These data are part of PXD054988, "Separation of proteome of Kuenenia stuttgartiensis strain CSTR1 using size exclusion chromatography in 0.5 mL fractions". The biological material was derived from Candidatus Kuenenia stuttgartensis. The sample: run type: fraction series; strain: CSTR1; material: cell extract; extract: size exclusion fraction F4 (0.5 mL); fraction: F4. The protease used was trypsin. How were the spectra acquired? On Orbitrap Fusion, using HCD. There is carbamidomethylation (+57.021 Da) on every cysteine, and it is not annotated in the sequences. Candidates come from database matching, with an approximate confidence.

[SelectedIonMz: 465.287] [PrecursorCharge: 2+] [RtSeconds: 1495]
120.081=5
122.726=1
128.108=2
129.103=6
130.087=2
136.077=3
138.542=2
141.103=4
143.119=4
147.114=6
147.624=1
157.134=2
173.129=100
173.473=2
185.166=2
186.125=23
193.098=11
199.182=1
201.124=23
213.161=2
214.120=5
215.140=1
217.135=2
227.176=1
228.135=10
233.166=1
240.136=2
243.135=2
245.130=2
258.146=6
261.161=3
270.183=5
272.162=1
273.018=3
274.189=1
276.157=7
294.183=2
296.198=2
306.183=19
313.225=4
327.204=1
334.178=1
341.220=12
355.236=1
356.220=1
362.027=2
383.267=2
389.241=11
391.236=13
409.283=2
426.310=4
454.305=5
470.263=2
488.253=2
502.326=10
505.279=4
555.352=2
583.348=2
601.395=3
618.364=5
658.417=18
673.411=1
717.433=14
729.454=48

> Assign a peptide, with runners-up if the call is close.
- SLAGVLLEK (99%)

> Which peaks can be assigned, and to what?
{"173.13": "a2", "729.45": "y7", "201.12": "b2", "658.42": "y6", "341.22": "internal LAGV", "389.24": "y3", "228.14": "internal AGV", "502.33": "y4", "276.16": "y2", "129.10": "y1-18", "147.11": "y1", "258.15": "y2-18", "270.18": "internal GVL", "601.40": "y5", "383.27": "internal GVLL", "243.14": "internal LE", "130.09": "y1-17", "213.16": "internal VL", "185.17": "internal VL-28", "227.18": "internal LL", "199.18": "internal LL-28", "272.16": "b3", "356.22": "internal LLE", "215.14": "internal LE-28"}